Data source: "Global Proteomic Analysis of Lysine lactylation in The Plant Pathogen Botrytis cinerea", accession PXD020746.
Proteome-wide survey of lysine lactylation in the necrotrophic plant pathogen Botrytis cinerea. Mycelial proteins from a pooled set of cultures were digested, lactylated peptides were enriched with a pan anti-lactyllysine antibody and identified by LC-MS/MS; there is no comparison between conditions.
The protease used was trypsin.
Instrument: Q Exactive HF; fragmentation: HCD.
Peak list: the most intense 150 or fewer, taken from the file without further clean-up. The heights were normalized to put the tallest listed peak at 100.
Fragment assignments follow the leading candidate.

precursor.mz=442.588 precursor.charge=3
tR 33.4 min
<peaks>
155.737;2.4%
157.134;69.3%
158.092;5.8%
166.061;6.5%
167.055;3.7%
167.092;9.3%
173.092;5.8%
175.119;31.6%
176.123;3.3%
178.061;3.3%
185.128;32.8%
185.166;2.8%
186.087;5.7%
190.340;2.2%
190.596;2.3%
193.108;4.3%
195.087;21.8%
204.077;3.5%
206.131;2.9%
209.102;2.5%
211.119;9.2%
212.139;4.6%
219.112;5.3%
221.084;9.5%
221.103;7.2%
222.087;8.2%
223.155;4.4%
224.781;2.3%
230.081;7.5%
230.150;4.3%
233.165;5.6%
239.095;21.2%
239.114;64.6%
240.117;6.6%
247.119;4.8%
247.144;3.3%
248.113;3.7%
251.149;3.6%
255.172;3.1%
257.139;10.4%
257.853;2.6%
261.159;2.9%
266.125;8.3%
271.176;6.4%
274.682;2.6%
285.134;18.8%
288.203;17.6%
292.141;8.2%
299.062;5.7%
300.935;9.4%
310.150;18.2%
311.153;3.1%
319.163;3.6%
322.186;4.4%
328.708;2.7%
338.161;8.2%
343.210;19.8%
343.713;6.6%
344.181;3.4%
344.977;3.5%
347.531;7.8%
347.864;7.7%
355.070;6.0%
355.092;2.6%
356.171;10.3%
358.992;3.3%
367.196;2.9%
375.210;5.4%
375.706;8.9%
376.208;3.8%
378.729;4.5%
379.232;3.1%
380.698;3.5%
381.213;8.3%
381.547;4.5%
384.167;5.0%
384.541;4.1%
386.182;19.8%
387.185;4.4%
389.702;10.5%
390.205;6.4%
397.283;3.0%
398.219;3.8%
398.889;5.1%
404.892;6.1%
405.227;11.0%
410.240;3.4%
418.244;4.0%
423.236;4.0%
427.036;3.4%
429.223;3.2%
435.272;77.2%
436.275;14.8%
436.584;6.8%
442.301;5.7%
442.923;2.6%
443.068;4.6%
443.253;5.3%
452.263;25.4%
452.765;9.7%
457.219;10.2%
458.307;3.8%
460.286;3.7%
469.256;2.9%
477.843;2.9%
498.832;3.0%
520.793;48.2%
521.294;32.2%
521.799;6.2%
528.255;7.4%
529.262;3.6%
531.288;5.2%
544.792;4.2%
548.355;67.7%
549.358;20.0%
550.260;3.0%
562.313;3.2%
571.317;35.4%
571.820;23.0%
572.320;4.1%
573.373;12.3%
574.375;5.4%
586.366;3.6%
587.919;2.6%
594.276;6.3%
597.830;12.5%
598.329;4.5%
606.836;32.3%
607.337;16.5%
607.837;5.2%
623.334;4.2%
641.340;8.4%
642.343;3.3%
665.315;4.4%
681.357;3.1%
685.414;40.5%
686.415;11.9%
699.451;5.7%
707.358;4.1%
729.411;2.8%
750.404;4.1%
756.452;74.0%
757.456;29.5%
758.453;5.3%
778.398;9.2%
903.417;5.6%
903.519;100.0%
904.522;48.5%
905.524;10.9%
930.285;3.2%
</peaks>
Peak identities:
175.119 → y1+ +R
288.203 → y2+ +I
435.272 → y3+ +F
548.355 → y4+ +L
274.682 → y4++
685.414 → y5+ +H
343.210 → y5++
756.452 → y6+ +A
378.729 → y6++
903.519 → y7+ +F
452.263 → y7++
520.793 → y8++ +H
347.531 → y8+++
571.317 → y9++ +T
381.213 → y9+++
606.836 → y10++ +A
404.892 → y10+++
185.128 → b2+ +LA
423.236 → b4+ +TH
641.340 → b6+ +FA
778.398 → b7+ +H
389.702 → b7++
158.092 → y1-NH3+
271.176 → y2-NH3+
418.244 → y3-NH3+
562.313 → y9-H2O++
597.830 → y10-H2O++
405.227 → b4-H2O+
623.334 → b6-H2O+
380.698 → b7-H2O++
157.134 → a2+
750.404 → a7+
436.584 → prec-H2O+++
173.092 → internal AT
209.102 → internal AH
211.119 → internal TH-CO
219.112 → internal FA
221.103 → internal TH-H2O
223.155 → internal HL-CO
233.165 → internal LF-CO
239.114 → internal TH
251.149 → internal HL
257.139 → internal HF-CO
261.159 → internal LF
285.134 → internal HF
292.141 → internal ATH-H2O
310.150 → internal ATH
322.186 → internal AHL
356.171 → internal HFA
386.182 → internal THF
398.219 → internal HLF
457.219 → internal ATHF
469.256 → internal FAHL
176.123 → y1+ M+1
240.117 → internal TH M+1
311.153 → internal ATH M+1
343.713 → y5++ M+1
347.864 → y8+++ M+1
379.232 → y6++ M+1
381.547 → y9+++ M+1
387.185 → internal THF M+1
390.205 → b7++ M+1
436.275 → y3+ M+1
452.765 → y7++ M+1
521.294 → y8++ M+1
521.799 → y8++ M+2
549.358 → y4+ M+1
571.820 → y9++ M+1
572.320 → y9++ M+2
598.329 → y10-H2O++ M+1
607.337 → y10++ M+1
607.837 → y10++ M+2
642.343 → b6+ M+1
686.415 → y5+ M+1
757.456 → y6+ M+1
758.453 → y6+ M+2
904.522 → y7+ M+1
905.524 → y7+ M+2
Peptide call: LATHFAHLFIR
Certainty: high
Competing matches: -
PTMs: none
Molecular formula: C64H96N18O13
Calculated mass: 1324.7404 Da
Observed mass: 1324.742 Da